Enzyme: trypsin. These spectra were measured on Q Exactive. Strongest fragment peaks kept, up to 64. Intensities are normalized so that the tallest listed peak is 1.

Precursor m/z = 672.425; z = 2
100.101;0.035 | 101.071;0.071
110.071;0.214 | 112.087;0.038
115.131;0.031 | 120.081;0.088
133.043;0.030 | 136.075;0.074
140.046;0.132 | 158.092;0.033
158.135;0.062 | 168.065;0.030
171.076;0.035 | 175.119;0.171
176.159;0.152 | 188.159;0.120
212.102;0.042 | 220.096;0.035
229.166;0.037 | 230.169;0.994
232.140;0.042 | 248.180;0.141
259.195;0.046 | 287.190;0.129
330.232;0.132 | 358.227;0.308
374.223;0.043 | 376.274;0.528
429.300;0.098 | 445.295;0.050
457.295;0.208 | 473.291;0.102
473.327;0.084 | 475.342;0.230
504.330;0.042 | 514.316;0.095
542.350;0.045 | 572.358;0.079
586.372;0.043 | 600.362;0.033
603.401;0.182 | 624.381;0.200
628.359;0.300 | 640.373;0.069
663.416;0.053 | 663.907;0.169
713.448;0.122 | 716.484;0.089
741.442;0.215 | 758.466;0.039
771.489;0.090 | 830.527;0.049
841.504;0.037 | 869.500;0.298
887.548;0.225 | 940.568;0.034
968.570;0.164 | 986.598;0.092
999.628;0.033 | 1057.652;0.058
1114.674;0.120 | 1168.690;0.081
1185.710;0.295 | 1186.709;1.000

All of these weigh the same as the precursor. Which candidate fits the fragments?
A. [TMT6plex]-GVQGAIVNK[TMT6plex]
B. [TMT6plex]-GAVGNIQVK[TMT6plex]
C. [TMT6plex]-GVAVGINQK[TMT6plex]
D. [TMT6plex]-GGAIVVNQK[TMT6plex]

Answer B: [TMT6plex]-GAVGNIQVK[TMT6plex]. Count the b and y ions that match: 6 for A, 15 for B, 7 for C and 5 for D.

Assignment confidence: confident, 99%
Marked peaks: 230.169 cleaved tag | 376.274 y1+ | 358.227 b2+ | 628.359 b5+ | 869.500 b7+ | 475.342 y2+ | 887.548 y6+ | 741.442 b6+ | 457.295 b3+ | 603.401 y3+ | 663.907 p-NH3++ | 968.570 b8+ | 330.232 a2+ | 287.190 b1+ | 713.448 a6+ | 429.300 a3+ | 514.316 b4+ | 716.484 y4+ | 101.071 imm. Q | 1057.652 y8+ | 663.416 p-H2O++ | 830.527 y5+ | 259.195 a1+ | 586.372 y3-NH3+ | 841.504 a7+ | 940.568 a8+ | 600.362 a5+